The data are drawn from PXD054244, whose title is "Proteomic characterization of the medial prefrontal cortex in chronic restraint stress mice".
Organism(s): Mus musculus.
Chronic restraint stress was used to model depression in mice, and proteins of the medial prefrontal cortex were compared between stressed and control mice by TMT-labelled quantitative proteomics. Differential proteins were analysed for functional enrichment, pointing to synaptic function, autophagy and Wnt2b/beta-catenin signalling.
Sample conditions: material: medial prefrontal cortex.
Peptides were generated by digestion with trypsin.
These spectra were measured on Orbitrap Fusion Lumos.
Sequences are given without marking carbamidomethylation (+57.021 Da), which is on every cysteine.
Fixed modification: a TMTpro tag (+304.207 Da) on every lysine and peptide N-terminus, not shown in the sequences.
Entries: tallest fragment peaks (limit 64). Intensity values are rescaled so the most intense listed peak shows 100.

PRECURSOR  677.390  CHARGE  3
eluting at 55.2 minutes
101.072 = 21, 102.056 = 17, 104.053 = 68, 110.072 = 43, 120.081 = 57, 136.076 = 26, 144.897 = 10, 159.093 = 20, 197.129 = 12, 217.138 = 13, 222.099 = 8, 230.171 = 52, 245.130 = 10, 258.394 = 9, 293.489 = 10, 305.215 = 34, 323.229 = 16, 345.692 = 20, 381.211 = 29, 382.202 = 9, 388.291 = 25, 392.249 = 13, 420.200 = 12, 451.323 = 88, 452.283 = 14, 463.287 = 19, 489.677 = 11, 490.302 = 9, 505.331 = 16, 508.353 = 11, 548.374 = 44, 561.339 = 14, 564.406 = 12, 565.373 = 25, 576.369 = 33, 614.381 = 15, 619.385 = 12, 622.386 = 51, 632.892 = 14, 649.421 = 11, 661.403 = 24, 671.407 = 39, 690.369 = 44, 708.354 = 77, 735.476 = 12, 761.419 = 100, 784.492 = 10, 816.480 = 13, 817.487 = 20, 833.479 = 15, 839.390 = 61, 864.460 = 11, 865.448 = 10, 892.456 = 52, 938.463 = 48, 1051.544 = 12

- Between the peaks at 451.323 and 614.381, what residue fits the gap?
  A gap of 163.058 fits tyrosine (Y), residue mass 163.063.

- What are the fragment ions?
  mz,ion
451.323,y1
614.381,y2
671.407,y3
784.492,y4
490.302,b2
561.339,b3
690.369,b4
761.419,b5
892.456,b6
864.460,a6
101.072,Q immonium
102.056,E immonium
104.053,M immonium
136.076,Y immonium
305.215,tag ion

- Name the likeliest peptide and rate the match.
  NAAEAMLLQLGYK (confidence 90%)

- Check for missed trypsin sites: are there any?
  It has none.

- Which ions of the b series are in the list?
  b2, b3, b4, b5 and b6.